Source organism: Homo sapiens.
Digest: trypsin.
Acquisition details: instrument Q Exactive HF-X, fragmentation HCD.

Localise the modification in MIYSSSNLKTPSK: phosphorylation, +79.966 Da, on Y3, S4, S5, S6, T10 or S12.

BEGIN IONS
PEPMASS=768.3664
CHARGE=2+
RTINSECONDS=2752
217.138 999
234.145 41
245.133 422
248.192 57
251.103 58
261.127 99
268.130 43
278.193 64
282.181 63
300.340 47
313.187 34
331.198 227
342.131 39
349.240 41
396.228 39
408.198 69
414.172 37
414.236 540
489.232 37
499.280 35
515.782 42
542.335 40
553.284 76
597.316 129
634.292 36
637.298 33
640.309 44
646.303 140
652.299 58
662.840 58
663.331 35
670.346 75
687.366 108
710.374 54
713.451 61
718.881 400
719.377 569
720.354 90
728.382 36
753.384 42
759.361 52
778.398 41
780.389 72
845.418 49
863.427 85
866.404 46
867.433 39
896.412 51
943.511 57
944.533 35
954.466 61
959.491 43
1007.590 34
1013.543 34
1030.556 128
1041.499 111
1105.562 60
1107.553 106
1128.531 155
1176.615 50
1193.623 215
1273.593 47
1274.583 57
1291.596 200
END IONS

MIYSSSNLKT[+79.9663]PSK, with T10 as the site. The evidence from y2 at 234.145 and y3 at 331.198 fits T10 and not S12. The observation of y5 at 640.309, y6 at 753.384 and b8 at 896.412 is consistent with T10 and inconsistent with S6. With the modification on T10 there is a fit to y5 at 640.309, b8 at 896.412 and y8 at 954.466; with it on S5 there is not.

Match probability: 0.98
Peak annotations: 234.145 y2, 331.198 y3, 640.309 y5, 753.384 y6, 867.433 y7, 954.466 y8, 1041.499 y9, 1128.531 y10, 1291.596 y11, 646.303 y11^2, 245.133 b2, 408.198 b3, 896.412 b8, 313.187 y3-H2O, 414.236 y4-H3PO4, 542.335 y5-H3PO4, 943.511 y9-H3PO4, 1030.556 y10-H3PO4, 515.782 y10-H3PO4^2, 1193.623 y11-H3PO4, 1273.593 y11-H2O, 1274.583 y11-NH3, 597.316 y11-H3PO4^2, 637.298 y11-H2O^2, 1107.553 b10-H3PO4, 217.138 a2, 719.377 prec-H3PO4^2, 759.361 prec-H2O^2, 251.103 internal YS